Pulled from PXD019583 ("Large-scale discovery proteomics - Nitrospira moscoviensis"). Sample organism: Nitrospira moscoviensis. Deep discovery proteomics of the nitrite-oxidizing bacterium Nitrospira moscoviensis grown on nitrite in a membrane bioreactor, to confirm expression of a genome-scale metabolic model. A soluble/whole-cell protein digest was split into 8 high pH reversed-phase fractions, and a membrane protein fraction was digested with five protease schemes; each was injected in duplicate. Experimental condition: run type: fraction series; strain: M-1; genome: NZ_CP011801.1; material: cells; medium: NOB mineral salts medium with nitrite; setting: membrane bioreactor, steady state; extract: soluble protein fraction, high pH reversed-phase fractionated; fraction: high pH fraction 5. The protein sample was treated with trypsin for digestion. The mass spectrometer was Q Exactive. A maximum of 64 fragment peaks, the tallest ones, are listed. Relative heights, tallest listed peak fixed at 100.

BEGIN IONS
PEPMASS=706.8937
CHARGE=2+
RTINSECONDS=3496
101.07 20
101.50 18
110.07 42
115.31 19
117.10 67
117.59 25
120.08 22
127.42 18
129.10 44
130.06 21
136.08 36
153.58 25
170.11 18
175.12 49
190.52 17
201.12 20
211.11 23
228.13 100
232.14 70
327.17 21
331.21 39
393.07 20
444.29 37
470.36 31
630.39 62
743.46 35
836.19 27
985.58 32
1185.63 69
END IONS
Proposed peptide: VQAENQLSVLVGR [near certain]
Mods: none
Chemical formula: C60H105N19O20
Intensity explained: 47%
Backbone bonds with an ion: 8 of 12
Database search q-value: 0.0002
Organism: Nitrospira moscoviensis
Observed mass: 1411.773 Da
Peaks accounted for: imm Q = 101.07 | y1 = 175.12 | int LS = 201.12 | b2-NH3 = 211.11 | b2 = 228.13 | y2 = 232.14 | y3 = 331.21 | y4 = 444.29 | y6 = 630.39 | y7 = 743.46 | y9 = 985.58